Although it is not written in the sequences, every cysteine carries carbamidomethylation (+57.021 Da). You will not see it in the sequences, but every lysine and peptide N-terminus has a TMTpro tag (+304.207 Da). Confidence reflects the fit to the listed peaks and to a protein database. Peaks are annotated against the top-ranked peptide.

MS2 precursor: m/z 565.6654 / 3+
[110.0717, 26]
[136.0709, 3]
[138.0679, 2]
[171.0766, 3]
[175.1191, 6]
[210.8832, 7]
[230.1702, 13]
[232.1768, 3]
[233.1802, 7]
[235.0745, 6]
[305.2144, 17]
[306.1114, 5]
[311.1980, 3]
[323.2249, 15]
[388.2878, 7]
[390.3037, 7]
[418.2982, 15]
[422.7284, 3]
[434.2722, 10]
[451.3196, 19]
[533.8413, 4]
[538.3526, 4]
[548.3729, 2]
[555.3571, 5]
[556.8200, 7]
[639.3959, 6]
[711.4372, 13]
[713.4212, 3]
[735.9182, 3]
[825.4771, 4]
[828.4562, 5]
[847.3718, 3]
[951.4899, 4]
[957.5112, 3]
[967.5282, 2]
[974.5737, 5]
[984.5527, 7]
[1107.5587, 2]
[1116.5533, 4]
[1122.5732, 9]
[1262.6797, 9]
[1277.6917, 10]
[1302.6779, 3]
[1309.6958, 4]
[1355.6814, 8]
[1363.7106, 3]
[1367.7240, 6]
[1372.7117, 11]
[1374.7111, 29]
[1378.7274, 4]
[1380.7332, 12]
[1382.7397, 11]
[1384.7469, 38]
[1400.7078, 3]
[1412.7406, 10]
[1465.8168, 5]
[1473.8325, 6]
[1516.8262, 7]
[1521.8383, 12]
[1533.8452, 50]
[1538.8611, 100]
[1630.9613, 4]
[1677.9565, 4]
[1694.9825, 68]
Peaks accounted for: 451.3196 -> y1 +K | 711.4372 -> y3 +PY | 434.2722 -> y4++ +R | 1277.6917 -> y8 | 418.2982 -> b1 +I | 555.3571 -> b2 +H | 713.4212 -> b4 +TG | 828.4562 -> b5 +D | 984.5527 -> b6 +R | 967.5282 -> b6-NH3 | 390.3037 -> a1 | 1694.9825 -> precursor | 110.0717 -> imm. H | 305.2144 -> whole tag
Proposed peptide: IHTGDRPYK
Certainty: highly likely
Could also be: IHSGERPYK - less likely
The evidence is split between these peptides.
PTMs: only the fixed ones | Chemical formula: C64[13C]14H125N17[15N]4O20 | Mass error: -1.0 ppm | Share of listed intensity explained: 30% | Bonds covered: 6 of 8 | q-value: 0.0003 | Residues whose order the peaks leave open: T3-G4, P7-Y8

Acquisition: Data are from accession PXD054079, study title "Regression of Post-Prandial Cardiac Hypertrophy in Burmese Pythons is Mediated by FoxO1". Sample origin: Python bivittatus. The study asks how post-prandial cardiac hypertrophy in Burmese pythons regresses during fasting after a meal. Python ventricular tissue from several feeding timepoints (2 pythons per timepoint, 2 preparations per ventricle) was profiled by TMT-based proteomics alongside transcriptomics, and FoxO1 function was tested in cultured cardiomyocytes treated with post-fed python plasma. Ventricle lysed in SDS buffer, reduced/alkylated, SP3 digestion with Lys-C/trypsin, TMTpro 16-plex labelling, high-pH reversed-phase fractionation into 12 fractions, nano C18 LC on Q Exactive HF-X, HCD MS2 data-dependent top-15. Conditions of this sample: material: heart ventricle tissue; mixed: pooled feeding timepoints (TMT multiplex). Protease: trypsin. Source instrument: Q Exactive HF-X. The peak lists were processed by MaxQuant, which moves fragments of known charge to their 1+ m/z.